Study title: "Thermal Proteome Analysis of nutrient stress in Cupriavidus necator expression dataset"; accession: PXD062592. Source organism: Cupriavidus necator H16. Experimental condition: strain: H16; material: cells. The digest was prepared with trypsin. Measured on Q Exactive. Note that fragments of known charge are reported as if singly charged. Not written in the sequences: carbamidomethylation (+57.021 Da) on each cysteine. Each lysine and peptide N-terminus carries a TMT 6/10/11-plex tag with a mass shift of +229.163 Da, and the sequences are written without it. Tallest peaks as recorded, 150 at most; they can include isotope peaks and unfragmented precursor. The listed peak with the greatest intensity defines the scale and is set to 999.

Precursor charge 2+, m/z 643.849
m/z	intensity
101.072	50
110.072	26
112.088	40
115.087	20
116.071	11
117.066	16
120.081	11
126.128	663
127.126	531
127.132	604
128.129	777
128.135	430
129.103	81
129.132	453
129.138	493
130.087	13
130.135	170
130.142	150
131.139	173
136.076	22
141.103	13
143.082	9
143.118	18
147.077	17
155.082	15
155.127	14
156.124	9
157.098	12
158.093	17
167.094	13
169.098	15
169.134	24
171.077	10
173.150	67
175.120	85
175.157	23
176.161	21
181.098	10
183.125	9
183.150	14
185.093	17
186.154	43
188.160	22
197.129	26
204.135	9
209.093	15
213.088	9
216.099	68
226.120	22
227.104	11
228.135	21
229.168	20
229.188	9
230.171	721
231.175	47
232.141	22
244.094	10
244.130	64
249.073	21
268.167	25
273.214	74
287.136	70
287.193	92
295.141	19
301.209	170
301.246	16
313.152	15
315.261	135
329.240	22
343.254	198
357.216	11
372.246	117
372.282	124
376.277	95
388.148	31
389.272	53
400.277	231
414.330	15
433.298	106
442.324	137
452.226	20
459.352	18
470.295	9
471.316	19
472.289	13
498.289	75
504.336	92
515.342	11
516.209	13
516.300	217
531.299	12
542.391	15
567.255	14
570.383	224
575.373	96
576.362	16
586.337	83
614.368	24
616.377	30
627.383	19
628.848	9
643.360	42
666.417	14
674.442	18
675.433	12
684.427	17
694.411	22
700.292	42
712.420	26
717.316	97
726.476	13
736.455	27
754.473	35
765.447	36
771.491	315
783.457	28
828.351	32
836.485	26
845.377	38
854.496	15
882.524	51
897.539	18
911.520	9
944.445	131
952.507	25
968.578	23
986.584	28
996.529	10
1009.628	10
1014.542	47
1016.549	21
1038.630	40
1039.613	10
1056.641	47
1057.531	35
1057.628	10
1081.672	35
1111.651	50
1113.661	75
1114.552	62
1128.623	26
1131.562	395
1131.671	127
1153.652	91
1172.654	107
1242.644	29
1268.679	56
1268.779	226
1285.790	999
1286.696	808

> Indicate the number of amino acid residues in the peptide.
Residue count: 9.

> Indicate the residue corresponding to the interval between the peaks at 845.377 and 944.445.
The separation is 99.068, consistent with valine (V) at residue mass 99.068.

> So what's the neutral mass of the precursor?
1285.683 Da, obtained as 2 × (m/z − 1.00728).

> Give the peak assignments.
249.07 [y2 +DD], 717.32 [y6], 845.38 [y7 +Q], 944.45 [y8 +V], 343.25 [b1 +I], 442.32 [b2 +V], 570.38 [b3 +Q], 754.47 [b5 +PS], 882.52 [b6 +Q], 1038.63 [b7 +R], 1153.65 [b8 +D], 388.15 [y3-NH3], 516.21 [y4-NH3], 700.29 [y6-NH3], 828.35 [y7-NH3], 736.46 [b5-H2O], 315.26 [a1], 414.33 [a2], 542.39 [a3], 726.48 [a5], 1286.70 [prec], 101.07 [immonium Q], 112.09 [immonium R-NH3], 230.17 [intact tag], 126.13 [reporter ion], 127.13 [reporter ion], 127.13 [reporter ion], 128.13 [reporter ion], 128.14 [reporter ion], 129.13 [reporter ion], 129.14 [reporter ion], 130.14 [reporter ion], 130.14 [reporter ion], 131.14 [reporter ion], 231.18 [intact tag 13C]

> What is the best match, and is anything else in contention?
IVQPSQRDD
Confidence: 0.99
Runners-up: nothing close

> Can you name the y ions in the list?
y2, y6, y7 and y8.

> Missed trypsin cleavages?
1 left uncut: after R7.

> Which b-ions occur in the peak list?
b1, b2, b3, b5, b6, b7 and b8.

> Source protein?
Amidase (E6A55_07615, A0AAE6DG10), residues 446 to 454 (other genes whose proteins hold it: 1).